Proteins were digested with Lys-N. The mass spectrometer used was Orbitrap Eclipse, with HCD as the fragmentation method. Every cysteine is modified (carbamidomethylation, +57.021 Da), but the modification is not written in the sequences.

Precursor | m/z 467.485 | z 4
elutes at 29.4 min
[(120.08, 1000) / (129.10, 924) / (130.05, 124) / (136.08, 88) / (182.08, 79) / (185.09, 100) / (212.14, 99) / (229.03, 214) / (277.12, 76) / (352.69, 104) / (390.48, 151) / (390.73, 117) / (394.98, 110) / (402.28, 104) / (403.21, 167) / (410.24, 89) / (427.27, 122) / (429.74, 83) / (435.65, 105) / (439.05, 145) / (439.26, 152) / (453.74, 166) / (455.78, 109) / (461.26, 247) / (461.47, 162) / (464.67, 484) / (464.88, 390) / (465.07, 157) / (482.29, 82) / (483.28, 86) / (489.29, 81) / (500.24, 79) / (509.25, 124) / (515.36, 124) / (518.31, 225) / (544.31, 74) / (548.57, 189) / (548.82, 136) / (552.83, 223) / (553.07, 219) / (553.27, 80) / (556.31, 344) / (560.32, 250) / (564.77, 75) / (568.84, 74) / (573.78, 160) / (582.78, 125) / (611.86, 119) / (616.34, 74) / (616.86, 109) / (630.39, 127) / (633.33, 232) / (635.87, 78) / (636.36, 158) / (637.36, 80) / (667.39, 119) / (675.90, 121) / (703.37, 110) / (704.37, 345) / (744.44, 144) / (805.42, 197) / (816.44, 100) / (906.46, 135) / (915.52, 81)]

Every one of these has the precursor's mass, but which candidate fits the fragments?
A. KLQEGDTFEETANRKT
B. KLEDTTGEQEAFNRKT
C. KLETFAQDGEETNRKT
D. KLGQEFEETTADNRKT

Candidate D. In terms of matched b and y ions, the counts are 2 for A, 1 for B, 1 for C and 12 for D.

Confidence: almost certain, 99%
Peak assignments: 120.08 imm(F); 352.69 y6^2; 403.21 y7^2; 410.24 b4-17; 427.27 b4; 453.74 y8^2; 509.25 y9-18^2; 518.31 y4; 556.31 b5; 573.78 b10-17^2; 582.78 y10^2; 633.33 y5; 703.37 b6; 704.37 y6; 805.42 y7; 906.46 y8
Further peaks fit a co-eluting peptide: KQGPRTRVAAAITKNNDLVRK (5+), giving 402.28 y3; 515.36 y4; 630.39 y5; 744.44 y6